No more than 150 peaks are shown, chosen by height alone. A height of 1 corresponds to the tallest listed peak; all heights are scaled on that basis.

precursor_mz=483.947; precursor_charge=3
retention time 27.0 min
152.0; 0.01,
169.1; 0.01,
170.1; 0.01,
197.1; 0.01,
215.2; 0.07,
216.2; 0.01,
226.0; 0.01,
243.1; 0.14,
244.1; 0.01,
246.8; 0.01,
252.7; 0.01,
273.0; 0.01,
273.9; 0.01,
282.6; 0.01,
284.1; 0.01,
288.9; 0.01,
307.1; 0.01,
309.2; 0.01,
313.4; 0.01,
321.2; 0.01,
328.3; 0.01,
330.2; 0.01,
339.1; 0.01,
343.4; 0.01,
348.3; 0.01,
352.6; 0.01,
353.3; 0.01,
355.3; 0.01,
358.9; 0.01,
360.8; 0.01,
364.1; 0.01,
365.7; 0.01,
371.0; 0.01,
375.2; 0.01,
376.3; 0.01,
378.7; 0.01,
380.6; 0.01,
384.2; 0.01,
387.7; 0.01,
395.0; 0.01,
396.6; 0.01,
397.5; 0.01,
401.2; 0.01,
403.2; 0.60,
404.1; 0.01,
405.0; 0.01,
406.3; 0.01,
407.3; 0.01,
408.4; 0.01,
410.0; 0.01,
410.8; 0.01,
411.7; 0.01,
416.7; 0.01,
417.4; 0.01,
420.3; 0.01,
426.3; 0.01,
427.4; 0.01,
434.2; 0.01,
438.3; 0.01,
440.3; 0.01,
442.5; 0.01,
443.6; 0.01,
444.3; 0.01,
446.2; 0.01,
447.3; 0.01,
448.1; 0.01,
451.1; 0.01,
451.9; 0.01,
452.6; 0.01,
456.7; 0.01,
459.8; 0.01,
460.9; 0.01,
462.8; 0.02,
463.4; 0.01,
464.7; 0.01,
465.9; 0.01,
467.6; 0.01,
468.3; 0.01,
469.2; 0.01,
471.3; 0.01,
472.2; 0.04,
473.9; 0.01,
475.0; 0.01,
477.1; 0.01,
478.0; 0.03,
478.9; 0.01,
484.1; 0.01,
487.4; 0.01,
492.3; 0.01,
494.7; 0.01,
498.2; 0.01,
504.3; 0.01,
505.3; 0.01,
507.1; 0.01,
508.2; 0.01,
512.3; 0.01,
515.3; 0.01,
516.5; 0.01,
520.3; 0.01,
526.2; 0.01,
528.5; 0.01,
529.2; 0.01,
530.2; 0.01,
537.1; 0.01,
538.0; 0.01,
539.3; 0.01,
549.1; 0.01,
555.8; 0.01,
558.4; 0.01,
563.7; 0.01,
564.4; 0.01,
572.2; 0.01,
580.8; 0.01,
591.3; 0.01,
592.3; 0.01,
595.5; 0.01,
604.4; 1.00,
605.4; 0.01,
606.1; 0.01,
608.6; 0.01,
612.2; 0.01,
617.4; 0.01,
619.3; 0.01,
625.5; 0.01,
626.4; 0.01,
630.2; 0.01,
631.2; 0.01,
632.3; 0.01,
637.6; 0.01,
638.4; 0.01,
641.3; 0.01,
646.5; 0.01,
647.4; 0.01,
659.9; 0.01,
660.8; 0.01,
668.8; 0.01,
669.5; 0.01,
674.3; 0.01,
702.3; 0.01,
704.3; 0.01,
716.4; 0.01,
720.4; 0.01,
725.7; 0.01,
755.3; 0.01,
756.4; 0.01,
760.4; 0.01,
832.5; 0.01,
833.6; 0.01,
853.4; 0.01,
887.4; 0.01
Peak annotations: 462.8 y6^2+, 604.4 y9^2+, 403.2 y9^3+, 243.1 b2, 215.2 a2, 478.0 precursor-18^3+
What it could be:
  IEPADAHVLQK[TMT6plex] | 80%
Observed mass: 1448.819 Da

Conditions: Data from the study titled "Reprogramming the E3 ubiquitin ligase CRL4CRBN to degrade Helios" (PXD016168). The biological material was derived from Homo sapiens. Recorded for this sample: run type: fraction series; strain: Jurkat; material: cells; health: T-cell acute lymphoblastic leukemia cell line; time: 4 hours; tmt channels: vehicle (DMSO) x3, ALV1 1 µM, ALV2 1 µM; fraction: 3. Digestion was done with trypsin. Recorded with CID fragmentation (instrument: Orbitrap Fusion Lumos). Expect fragment mass errors of up to 0.5 m/z.